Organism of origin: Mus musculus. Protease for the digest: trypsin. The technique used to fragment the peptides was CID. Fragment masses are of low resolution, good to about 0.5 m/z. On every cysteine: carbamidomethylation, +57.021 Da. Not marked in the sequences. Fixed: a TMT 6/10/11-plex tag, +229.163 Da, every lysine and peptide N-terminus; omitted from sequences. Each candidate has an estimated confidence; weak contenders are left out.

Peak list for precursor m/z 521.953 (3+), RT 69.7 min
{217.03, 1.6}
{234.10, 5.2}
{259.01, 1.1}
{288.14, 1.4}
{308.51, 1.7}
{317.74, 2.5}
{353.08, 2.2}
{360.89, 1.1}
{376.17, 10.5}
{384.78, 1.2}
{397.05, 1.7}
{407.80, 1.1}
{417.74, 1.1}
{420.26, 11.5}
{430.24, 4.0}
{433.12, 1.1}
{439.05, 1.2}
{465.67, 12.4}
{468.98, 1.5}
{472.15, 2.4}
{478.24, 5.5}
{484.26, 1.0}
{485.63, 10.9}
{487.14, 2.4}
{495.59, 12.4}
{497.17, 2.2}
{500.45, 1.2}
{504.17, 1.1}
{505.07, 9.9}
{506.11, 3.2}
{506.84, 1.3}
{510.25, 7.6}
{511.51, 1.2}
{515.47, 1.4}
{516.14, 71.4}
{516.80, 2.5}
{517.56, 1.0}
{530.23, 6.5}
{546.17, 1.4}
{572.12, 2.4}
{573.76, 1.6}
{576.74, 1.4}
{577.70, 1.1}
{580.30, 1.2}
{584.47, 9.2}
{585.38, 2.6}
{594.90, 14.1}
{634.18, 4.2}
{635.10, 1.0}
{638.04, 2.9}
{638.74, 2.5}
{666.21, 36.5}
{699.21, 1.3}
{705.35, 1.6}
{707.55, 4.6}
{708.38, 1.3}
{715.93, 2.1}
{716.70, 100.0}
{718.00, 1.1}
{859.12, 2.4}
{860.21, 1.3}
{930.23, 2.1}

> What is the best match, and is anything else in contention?
VAALDCAEEK
Certainty: almost certain

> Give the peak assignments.
516.14 -> parent-H2O³⁺, 594.90 -> b9²⁺, 465.67 -> b7²⁺, 376.17 -> y1, 505.07 -> y2, 584.47 -> b4, 530.23 -> b8²⁺, 634.18 -> y3, 430.24 -> b6²⁺, 506.11 -> y2 isotope, 585.38 -> b4 isotope, 317.74 -> y3²⁺, 487.14 -> y2-H2O, 353.08 -> y4²⁺, 930.23 -> b7, 635.10 -> y3 isotope